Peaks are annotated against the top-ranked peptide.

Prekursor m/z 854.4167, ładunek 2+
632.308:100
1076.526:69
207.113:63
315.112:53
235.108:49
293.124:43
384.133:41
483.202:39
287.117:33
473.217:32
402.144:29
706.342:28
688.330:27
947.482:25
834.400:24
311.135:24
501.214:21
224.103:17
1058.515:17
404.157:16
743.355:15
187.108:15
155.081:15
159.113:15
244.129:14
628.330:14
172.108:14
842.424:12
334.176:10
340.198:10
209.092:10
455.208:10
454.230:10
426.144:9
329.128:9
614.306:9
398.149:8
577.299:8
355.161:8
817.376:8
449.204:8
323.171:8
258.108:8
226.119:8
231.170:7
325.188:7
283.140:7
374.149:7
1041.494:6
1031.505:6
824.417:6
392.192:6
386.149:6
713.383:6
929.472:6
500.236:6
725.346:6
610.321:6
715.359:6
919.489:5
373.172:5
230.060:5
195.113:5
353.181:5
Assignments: {"155.081": "internal PG", "159.113": "internal SV-CO", "187.108": "internal SV", "207.113": "a2", "231.170": "y2", "235.108": "b2", "244.129": "internal DK", "258.108": "internal EQ", "315.112": "internal PGC[+57.0215]", "334.176": "b3", "355.161": "internal DKE-H2O", "373.172": "internal DKE", "402.144": "internal PGC[+57.0215]S", "404.157": "internal GC[+57.0215]SV", "449.204": "b4", "500.236": "internal EQLE", "501.214": "internal PGC[+57.0215]SV", "577.299": "b5", "632.308": "y6", "688.330": "b6-H2O", "706.342": "b6", "817.376": "b7-NH3", "834.400": "b7", "919.489": "a8", "929.472": "b8-H2O", "947.482": "b8", "1058.515": "b9-H2O", "1076.526": "b9"}
Rank 1: SFVDKEQLEPGC[+57.0215]SVL
Match probability: 99%
Modifications: carbamidomethylation on C12; Intensity explained: 59%; Source protein: Probable 26S proteasome regulatory subunit 4 (rpt-2, O16368); Neutral mass: 1706.819 Da; Order not shown by the fragments: S1-F2, P10-S13, V14-L15

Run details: The sample material stems from Caenorhabditis elegans. Sample details: strain: syp-4::ha(ie29); gfp::cosa-1(meIs8); genotype: HA-tagged SYP-4, GFP-tagged COSA-1; material: meiotic nuclei from germline; time: young adult (48 hours after L1); medium: peptone-enriched nematode growth medium with E. coli OP50; treatment: bait: anti-HA antibody (SYP-4::HA); extract: anti-HA immunoprecipitation, in-gel digestion. The protease used was chymotrypsin.